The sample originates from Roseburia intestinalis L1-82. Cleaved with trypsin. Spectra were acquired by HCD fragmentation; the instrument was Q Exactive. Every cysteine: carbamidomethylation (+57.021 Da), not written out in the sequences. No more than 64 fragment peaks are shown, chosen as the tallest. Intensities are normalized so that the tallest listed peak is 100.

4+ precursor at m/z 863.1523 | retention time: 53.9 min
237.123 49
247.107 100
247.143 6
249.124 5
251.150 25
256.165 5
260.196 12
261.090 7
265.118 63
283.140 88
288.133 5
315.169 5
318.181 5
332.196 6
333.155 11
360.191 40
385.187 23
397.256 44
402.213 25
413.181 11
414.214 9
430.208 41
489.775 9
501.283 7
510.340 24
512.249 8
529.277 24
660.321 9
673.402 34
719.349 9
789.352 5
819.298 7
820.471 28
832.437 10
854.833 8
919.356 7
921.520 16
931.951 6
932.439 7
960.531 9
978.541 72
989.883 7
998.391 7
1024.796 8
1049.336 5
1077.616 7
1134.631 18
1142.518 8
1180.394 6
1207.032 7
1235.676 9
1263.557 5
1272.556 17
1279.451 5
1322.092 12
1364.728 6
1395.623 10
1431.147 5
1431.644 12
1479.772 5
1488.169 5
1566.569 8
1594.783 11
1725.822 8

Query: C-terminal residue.
Lysine, i.e. K.

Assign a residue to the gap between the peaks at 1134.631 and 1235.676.
Measured gap 101.045 versus residue mass 101.048: a match to threonine (T).

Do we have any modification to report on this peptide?
Nope.

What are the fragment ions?
237.123: a2; 247.107: b2-H2O; 247.143: int(FV); 249.124: int(TF); 251.150: int(LH); 260.196: y2; 261.090: int(ME); 265.118: b2; 283.140: int(PNA); 318.181: int(AFV); 333.155: int(NAF); 360.191: b3-H2O; 397.256: y3; 414.214: int(YLH); 430.208: int(PNAF); 489.775: y8²⁺; 510.340: y4; 529.277: int(PNAFV); 660.321: int(PNAFVM); 673.402: y5; 820.471: y6; 921.520: y7; 931.951: y16²⁺; 960.531: y8-H2O; 978.541: y8; 1024.796: y26³⁺; 1077.616: y9; 1134.631: y10; 1142.518: y19²⁺; 1207.032: y20²⁺; 1235.676: y11; 1263.557: y21-H2O²⁺; 1272.556: y21²⁺; 1322.092: y22²⁺; 1364.728: y12; 1395.623: y23²⁺; 1431.147: y24²⁺; 1431.644: y24²⁺ M+1; 1488.169: y25²⁺; 1594.783: y14; 1725.822: y15

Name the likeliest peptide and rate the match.
YTIPNAFVMEYEEHMDDETGVGTFYLHIK
Certainty: almost certain, 99%

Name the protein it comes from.
Membrane-associated protease 1 (RIL182_02786, C7GEF0), residues 97 to 125.

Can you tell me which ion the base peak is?
m/z 247.107 is b2-H2O: the first 2 residues (YT), charge 1+ after loss of water.

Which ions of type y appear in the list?
y2, y3, y4, y5, y6, y7, y8, y9, y10, y11, y12, y14, y15, y16, y19, y20, y21, y22, y23, y24, y25 and y26.